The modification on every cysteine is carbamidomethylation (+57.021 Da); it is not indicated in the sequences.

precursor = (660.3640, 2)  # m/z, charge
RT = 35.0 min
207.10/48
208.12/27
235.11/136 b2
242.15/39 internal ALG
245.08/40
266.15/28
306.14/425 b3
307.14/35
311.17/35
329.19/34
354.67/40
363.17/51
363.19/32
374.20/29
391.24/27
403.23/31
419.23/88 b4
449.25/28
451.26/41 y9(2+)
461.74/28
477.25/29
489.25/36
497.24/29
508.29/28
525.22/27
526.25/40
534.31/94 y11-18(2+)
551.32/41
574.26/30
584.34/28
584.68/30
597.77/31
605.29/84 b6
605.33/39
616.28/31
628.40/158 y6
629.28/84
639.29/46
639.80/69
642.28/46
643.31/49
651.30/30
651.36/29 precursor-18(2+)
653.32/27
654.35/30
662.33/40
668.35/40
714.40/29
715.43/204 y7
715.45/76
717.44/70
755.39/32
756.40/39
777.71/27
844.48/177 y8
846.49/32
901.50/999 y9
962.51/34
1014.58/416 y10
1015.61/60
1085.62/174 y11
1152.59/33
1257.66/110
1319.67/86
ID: AYALGESPVTAIK
Reliability: 99%
Alternative assignments: nothing close
Modified residues: none | Elemental formula: C60H98N14O19 | Theoretical neutral mass: 1318.7133 Da | Cleavages seen: 6 of 12 | Protein's organism: Caulobacter vibrioides | Measured neutral mass: 1318.713 Da

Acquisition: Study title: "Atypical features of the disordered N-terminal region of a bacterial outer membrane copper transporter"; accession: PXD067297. Species sampled: Caulobacter vibrioides NA1000. Sample conditions: strain: NA1000; medium: PYE. Digestion protease: trypsin. Measurements were performed with timsTOF Pro as the instrument.